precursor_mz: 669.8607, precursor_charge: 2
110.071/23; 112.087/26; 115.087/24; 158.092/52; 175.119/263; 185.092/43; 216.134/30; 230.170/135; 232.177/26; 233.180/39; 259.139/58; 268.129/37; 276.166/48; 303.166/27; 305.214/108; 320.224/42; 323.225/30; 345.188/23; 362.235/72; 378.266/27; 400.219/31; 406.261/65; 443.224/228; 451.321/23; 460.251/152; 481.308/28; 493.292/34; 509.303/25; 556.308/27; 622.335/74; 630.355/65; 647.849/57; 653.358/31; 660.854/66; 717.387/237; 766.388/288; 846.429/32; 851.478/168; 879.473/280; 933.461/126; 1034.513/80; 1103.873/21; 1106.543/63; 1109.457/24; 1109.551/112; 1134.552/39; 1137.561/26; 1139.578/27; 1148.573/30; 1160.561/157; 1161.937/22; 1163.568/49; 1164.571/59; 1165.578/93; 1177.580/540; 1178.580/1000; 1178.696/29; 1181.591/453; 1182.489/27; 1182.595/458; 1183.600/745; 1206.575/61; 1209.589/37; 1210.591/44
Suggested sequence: [TMTpro]-TSESGLPSTR
Estimated confidence: very strong, 99%
Alternative assignments: none
Modifications: a TMTpro tag on the N-terminus
Monoisotopic mass: 1337.7111 Da
Explained intensity: 33%
Bond coverage: 8 of 9
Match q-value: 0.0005
Taxon: Homo sapiens
Observed mass: 1337.707 Da
Peak assignments:
y1	175.119
y2	276.166
y4	460.251
y6	630.355
y7	717.387
y8	846.429
y9	933.461
b1	406.261
b2	493.292
b3	622.335
b5	766.388
b6	879.473
y1-NH3	158.092
y2-NH3	259.139
y3-H2O	345.188
y4-NH3	443.224
y5-NH3	556.308
a1	378.266
a6	851.478
parent-H2O 2+	660.854
imm. R-NH3	112.087
intact tag	305.214

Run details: The biological material was derived from Homo sapiens. Protein cleavage by trypsin. Fragment spectra were generated by HCD and measured on Orbitrap Exploris 480.